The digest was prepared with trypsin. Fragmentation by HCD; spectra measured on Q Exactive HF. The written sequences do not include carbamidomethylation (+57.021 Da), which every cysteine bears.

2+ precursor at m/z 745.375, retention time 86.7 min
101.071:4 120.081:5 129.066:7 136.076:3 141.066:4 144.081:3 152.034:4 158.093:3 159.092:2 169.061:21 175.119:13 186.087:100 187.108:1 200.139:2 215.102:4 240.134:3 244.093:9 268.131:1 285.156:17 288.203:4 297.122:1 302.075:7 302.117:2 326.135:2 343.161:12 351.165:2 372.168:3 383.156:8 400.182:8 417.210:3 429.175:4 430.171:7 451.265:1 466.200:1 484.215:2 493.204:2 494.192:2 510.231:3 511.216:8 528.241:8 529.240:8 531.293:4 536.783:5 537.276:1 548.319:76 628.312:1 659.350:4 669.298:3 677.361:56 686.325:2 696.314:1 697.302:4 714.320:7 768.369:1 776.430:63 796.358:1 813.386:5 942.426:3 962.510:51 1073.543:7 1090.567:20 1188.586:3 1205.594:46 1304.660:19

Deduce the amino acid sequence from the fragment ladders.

For precursor m/z 745.375 and charge 2+: neutral mass 1488.735 Da.

The y series is read from the C-terminus and starts from water plus a proton (19.018):
y1 175.119: +156.101 = R
y2 288.203: +113.084 = L/I
y3 451.265: +163.062 = Y
y4 548.319: +97.054 = P
y5 677.361: +129.042 = E
y6 776.430: +99.069 = V
y7 962.510: +186.080 = W
y8 1090.567: +128.057 = Q
y9 1205.594: +115.027 = D
y10 1304.660: +99.066 = V
From the end of the y ladder to the whole peptide (MH+): 185.08 = a gap that may be A + N, or G + Q (this step gives no order)

The b series is read from the N-terminus and starts from a proton (1.007):
b2 186.087: +185.080 = a gap that may be A + N, or G + Q (this step gives no order)
b3 285.156: +99.069 = V
b4 400.182: +115.026 = D
b5 528.241: +128.059 = Q
b6 714.320: +186.079 = W
b7 813.386: +99.066 = V
b8 942.426: +129.040 = E

From these steps alone: (185.080 Da)VDQWVEPYLR. L stands for leucine or isoleucine, which have the same mass.

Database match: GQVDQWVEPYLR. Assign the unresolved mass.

185.080: GQ, 185.080 by calculation
Calculated mass 1488.736 Da; observed 1488.735 Da.

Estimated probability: 0.99
Peaks accounted for:
- 175.119: y1
- 288.203: y2
- 451.265: y3
- 548.319: y4
- 677.361: y5
- 776.430: y6
- 962.510: y7
- 1090.567: y8
- 1205.594: y9
- 1304.660: y10
- 186.087: b2
- 285.156: b3
- 400.182: b4
- 528.241: b5
- 714.320: b6
- 813.386: b7
- 942.426: b8
- 531.293: y4-NH3
- 659.350: y5-H2O
- 1073.543: y8-NH3
- 536.783: y8-H2O++
- 537.276: y8-NH3++
- 169.061: b2-NH3
- 268.131: b3-NH3
- 383.156: b4-NH3
- 510.231: b5-H2O
- 511.216: b5-NH3
- 696.314: b6-H2O
- 796.358: b7-NH3
- 158.093: a2
- 686.325: a6
- 187.108: internal-VD-CO
- 215.102: internal-VD
- 244.093: internal-DQ
- 343.161: internal-QVD
- 430.171: internal-DQW
- 529.240: internal-VDQW
- 101.071: immonium Q
- 136.076: immonium Y
- 159.092: immonium W